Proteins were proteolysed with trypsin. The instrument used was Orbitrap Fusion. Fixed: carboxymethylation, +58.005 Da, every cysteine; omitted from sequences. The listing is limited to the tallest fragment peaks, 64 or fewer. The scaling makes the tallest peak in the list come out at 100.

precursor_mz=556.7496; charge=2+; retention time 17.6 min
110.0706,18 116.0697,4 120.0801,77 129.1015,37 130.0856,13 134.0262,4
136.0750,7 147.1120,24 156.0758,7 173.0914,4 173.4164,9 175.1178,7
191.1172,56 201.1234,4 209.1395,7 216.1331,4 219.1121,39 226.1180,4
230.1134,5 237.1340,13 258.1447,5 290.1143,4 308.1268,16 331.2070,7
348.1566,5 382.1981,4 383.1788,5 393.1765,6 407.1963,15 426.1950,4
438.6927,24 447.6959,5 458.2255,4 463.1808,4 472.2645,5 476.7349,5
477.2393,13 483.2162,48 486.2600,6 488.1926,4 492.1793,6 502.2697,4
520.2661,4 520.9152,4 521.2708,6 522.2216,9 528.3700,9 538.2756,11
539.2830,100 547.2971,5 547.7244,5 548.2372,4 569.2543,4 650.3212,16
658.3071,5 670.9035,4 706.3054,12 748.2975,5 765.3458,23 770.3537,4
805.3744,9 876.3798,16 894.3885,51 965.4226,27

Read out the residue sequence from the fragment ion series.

Precursor record: m/z 556.7496 | charge 2+ | neutral mass 1111.485 Da.

Series: y; read from: C-terminus; start: water plus a proton (19.018):
y1 147.1120: +128.0942 = K
y2 308.1268: +161.0148 = C(+58.01)
y3 407.1963: +99.0695 = V
y4 522.2216: +115.0253 = D
y5 650.3212: +128.0996 = K
y6 765.3458: +115.0246 = D
y7 894.3885: +129.0427 = E
y8 965.4226: +71.0341 = A
The last y ion falls 147.07 short of MH+, which corresponds to F

b ions read from the N-terminal end; the starting point is a proton (1.007):
b2 219.1121: +218.1048 = a gap that fits A + F (order open)
b3 348.1566: +129.0445 = E
b4 463.1808: +115.0242 = D
b6 706.3054: +243.1246 = a gap that fits D + K, or R + S (order open)
b7 805.3744: +99.0690 = V
Step from the last b ion to MH+ less water: 289.11 = a gap that fits C(+58.01) + K (order open)

The matched sequence, FAEDKDVCK, has a theoretical mass of 1111.486 Da.

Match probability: 0.99
Interpreted peaks: 120.0801 [imm(F)]; 129.1015 [y1-H2O]; 130.0856 [y1-NH3]; 147.1120 [y1]; 191.1172 [a2]; 219.1121 [b2]; 308.1268 [y2]; 348.1566 [b3]; 383.1788 [y6 2+]; 407.1963 [y3]; 438.6927 [y7-H2O 2+]; 447.6959 [y7 2+]; 458.2255 [DKDV internal]; 463.1808 [b4]; 483.2162 [y8 2+]; 522.2216 [y4]; 548.2372 [precursor-NH3 2+]; 650.3212 [y5]; 706.3054 [b6]; 765.3458 [y6]; 805.3744 [b7]; 876.3798 [y7-H2O]; 894.3885 [y7]; 965.4226 [y8]